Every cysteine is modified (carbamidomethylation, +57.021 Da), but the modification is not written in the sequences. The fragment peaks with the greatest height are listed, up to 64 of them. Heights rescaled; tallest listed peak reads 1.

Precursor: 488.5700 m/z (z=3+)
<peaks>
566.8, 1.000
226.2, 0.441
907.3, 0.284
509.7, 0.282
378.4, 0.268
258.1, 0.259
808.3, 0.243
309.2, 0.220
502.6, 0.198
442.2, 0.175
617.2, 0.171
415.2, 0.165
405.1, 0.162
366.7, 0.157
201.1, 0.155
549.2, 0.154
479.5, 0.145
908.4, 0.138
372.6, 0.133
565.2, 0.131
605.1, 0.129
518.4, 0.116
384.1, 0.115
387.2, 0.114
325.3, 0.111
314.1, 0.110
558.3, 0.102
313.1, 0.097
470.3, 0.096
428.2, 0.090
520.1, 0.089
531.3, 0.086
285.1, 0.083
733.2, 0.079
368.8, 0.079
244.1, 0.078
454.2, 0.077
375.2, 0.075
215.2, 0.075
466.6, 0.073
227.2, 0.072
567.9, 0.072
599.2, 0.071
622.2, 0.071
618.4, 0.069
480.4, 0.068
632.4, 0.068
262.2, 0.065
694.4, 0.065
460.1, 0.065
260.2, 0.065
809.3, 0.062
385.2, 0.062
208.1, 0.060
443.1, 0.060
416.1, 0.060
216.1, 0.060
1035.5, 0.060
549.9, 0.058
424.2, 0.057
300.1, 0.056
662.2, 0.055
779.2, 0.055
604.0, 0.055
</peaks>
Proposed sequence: EAMPQVNEFRDK [near certain, 99%]
Modifications: none
Molecular formula: C62H98N18O21S
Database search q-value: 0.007
Protein: Thiol-disulfide oxidoreductase YkuV (ykuV, O31699)
Location: 46-57
Assigned peaks: b_2 at 201.1, y_2-H2O at 244.1, y_2 at 262.2, b_3-H2O at 314.1, y_9³⁺ at 378.4, y_6²⁺ at 405.1, y_7²⁺ at 454.2, y_8²⁺ at 518.4, y_4 at 565.2, y_9²⁺ at 566.8, y_10²⁺ at 632.4, y_5 at 694.4, y_6 at 808.3, y_6+i at 809.3, y_7 at 907.3, y_7+i at 908.4, y_8 at 1035.5

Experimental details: The sample derives from Bacillus subtilis subsp. subtilis NCIB 3610 = ATCC 6051 = DSM 10. Experimental condition: strain: NCIB 3610; material: pellicle biofilm cells; time: 32 h. enzyme=trypsin. The method of fragmentation was HCD. Low-resolution MS/MS; allow 0.5 m/z on fragment masses.